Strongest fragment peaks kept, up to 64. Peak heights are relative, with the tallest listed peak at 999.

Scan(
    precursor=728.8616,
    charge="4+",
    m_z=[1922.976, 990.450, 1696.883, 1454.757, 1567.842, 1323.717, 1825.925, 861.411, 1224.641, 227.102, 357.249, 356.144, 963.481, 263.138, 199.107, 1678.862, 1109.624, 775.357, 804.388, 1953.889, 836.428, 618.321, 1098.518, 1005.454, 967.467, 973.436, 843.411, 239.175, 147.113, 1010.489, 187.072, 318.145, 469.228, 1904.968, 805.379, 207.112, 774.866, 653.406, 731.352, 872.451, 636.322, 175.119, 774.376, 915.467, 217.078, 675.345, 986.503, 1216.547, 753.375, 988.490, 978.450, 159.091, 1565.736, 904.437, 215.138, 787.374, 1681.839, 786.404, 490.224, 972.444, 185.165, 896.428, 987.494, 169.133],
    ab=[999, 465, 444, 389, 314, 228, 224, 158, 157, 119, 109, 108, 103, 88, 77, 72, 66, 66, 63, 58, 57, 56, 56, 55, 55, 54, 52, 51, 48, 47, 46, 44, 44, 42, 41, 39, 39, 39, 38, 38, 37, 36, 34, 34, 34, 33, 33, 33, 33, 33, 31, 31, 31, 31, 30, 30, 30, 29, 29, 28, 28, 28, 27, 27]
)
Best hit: KLNFN(+0.98)GEGEPEELMVDNWRPAQPLK (0.80) / KLN(+0.98)FNGEGEPEELMVDNWRPAQPLK (0.15)
From protein: Carbonic anhydrase 2 (CA2, P00918)
Residues: 227-251
Protein's organism: Homo sapiens
Assignments, assuming the first: 1922.976 [y16], 990.450 [b9], 1696.883 [y14], 1454.757 [y12], 1567.842 [y13], 1323.717 [y11], 1825.925 [y15], 861.411 [b8], 1224.641 [y10], 227.102 [EP internal], 357.249 [y3], 356.144 [EPE internal], 199.107 [EP-CO internal], 1678.862 [y14-H2O], 1109.624 [y9], 804.388 [b7], 618.321 [b5], 147.113 [y1], 187.072 [GE internal], 469.228 [PEEL internal], 1904.968 [y16-H2O], 675.345 [b6], 1216.547 [b11], 159.091 [immonium W], 972.444 [b9-H2O]

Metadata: The biological source of the sample is Homo sapiens. FFPE kidney sections on PEN slides, deparaffinized; glomeruli laser-microdissected; proteins extracted by heating at 98°C in Tris/zwittergent, reduced with TCEP, alkylated with iodoacetamide, digested with trypsin/LysC; label-free LC-MS/MS on Q Exactive. Recorded for this sample: material: kidney glomeruli (laser-microdissected, FFPE biopsy); clinical group: membranous nephropathy. Proteins were cut into peptides with trypsin. The instrument in this experiment was Q Exactive.